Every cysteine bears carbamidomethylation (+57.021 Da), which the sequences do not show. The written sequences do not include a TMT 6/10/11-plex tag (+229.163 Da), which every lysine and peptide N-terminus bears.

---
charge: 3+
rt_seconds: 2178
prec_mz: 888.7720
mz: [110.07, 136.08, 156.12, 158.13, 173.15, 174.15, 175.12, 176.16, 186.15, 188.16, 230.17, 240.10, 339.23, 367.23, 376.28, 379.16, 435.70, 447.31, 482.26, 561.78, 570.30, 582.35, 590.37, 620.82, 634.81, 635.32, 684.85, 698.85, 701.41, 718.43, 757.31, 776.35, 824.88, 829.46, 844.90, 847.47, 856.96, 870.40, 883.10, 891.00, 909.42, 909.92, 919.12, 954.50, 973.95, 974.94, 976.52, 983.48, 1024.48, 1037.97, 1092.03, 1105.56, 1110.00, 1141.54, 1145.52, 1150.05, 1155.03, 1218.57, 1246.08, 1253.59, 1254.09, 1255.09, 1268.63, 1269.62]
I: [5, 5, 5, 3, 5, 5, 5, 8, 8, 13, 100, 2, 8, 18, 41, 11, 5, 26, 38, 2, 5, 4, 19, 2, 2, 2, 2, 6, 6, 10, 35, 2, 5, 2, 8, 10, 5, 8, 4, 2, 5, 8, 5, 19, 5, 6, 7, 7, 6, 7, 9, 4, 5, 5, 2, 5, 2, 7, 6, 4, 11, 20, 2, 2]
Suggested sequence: HDCDLLREQYEEEQE[Methyl]AK [0.90]
Error: +1.5 ppm
Backbone bonds with an ion: 15 of 16
Observed mass: 2663.294 Da
Residues whose order the peaks leave open: C3-D4
Fragment ions: imm. H (110.07), imm. Y (136.08), tag ion (230.17), a1 (339.23), b1 (367.23), y1 (376.28), b4^2 (379.16), b5^2 (435.70), y2 (447.31), b2 (482.26), b7-NH3^2 (561.78), b7^2 (570.30), y3 (590.37), b8^2 (634.81), b8^2 isotope (635.32), b9^2 (698.85), y4-NH3 (701.41), y4 (718.43), b4 (757.31), y5-H2O (829.46), b11^2 (844.90), y5 (847.47), b5 (870.40), precursor-NH3^3 (883.10), b12^2 (909.42), b12^2 isotope (909.92), y13^2 (954.50), b13^2 (973.95), y6 (976.52), b6 (983.48), b14^2 (1037.97), y15^2 (1092.03), y7 (1105.56), b8 (1268.63), b8 isotope (1269.62)

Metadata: The sample was prepared from Mus musculus. The sample: strain: C57BL/6 background; material: tibialis anterior muscle; health: mixed: healthy and Duchenne muscular dystrophy models; time: 16 weeks of age; multiplexed genotypes: wild type, mdx, mdx52 (3 mice each); fraction: IEF fraction 40. Digestion was done with trypsin. The fragmentation method was HCD, and the measurements were made on Q Exactive.